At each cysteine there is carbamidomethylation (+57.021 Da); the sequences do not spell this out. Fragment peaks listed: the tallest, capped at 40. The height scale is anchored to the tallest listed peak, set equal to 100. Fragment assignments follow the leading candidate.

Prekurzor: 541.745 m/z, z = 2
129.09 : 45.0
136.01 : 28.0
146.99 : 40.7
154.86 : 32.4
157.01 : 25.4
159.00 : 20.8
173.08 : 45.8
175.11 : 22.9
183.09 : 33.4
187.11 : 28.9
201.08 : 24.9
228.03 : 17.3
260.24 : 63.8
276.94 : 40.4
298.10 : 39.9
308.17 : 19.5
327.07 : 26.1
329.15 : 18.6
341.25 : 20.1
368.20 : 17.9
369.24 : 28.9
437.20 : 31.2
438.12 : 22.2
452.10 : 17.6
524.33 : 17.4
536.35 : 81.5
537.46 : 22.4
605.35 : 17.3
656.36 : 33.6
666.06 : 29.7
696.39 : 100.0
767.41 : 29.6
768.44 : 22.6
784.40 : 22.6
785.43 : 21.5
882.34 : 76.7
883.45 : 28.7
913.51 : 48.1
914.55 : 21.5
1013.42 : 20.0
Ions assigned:
y1 146.99
y2 260.24
y4 536.35
y5 696.39
y6 767.41
y7 882.34
b2 201.08
y1-18 129.09
b2-18 183.09
b3-18 298.10
b4-18 369.24
a2 173.08
y4 M+1 537.46
y7 M+1 883.45
Call: EADACFEIK
Conf.: very strong
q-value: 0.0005 | Precursor neutral mass: 1081.475 Da

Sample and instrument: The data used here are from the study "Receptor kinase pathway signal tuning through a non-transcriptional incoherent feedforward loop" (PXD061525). Source organism: Arabidopsis thaliana. Recorded for this sample: treatment: CLE45 peptide; material: roots; dose: 20 nM; time: 3 h treatment; extract: anti-GFP immunoprecipitate, gel lane 15-250 kDa. The digest was prepared with trypsin. Recorded on Orbitrap Fusion. Expect fragment mass errors of up to 0.5 m/z.